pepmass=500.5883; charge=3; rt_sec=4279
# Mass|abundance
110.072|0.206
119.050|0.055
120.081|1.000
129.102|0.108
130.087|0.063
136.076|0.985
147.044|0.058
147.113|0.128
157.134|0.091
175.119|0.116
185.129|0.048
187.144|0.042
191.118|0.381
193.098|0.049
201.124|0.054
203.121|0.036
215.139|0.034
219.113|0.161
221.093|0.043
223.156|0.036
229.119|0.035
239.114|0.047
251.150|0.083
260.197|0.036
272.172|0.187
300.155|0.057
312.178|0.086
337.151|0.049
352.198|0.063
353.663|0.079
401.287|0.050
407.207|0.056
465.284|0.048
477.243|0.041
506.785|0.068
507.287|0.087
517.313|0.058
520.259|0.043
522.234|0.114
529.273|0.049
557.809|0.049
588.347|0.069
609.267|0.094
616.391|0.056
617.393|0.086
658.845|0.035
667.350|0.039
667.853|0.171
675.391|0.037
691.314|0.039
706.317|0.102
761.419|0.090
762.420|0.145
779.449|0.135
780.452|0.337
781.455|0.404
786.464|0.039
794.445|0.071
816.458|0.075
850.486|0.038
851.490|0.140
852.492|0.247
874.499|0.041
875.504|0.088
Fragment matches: 175.12 is y1+ +R | 407.21 is y3+ +MT | 522.23 is y4+ +D | 609.27 is y5+ +S | 706.32 is y6+ +P | 353.66 is y6++ | 215.14 is b2+ +IT | 465.28 is b4+ +LH | 794.45 is b7+ +ITD | 187.14 is a2+ | 110.07 is immonium H
Interpretation: ITLHITDPSDMTR, probability 0.90
Mods: none | Share of listed intensity explained: 13% | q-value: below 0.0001 | Species: Mus musculus | Measured neutral mass: 1498.743 Da

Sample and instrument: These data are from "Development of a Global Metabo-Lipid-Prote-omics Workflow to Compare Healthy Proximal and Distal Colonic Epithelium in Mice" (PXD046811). Sample source (organism): Mus musculus. Experimental condition: genotype: wild type; health: healthy. The sample was digested using trypsin. The mass spectrometer used was Q Exactive HF-X, with HCD as the fragmentation method.